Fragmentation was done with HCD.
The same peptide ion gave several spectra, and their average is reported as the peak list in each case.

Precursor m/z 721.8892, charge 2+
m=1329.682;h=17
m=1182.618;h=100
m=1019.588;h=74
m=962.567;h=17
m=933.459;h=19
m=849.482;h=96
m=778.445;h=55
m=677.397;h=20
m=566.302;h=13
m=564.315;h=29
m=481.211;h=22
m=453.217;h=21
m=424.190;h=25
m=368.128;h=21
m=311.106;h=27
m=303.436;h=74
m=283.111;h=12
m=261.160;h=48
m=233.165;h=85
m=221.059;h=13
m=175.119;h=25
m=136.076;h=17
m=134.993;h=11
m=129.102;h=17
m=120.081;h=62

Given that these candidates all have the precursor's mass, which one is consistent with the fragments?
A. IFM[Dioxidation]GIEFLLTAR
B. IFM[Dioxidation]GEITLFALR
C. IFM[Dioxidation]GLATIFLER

Option C: IFM[Dioxidation]GLATIFLER. Matching the b and y ions to the spectrum gives 9 for A, 8 for B and 12 for C.

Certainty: 99%
Peak assignments: 175.119 (y1), 564.315 (y4), 677.397 (y5), 778.445 (y6), 849.482 (y7), 962.567 (y8), 1019.588 (y9), 1182.618 (y10), 1329.682 (y11), 261.160 (b2), 424.190 (b3), 481.211 (b4), 233.165 (a2), 453.217 (a4), 221.059 (int(M[Dioxidation]G)), 283.111 (int(FM[Dioxidation]-CO)), 311.106 (int(FM[Dioxidation])), 368.128 (int(FM[Dioxidation]G)), 120.081 (immonium F)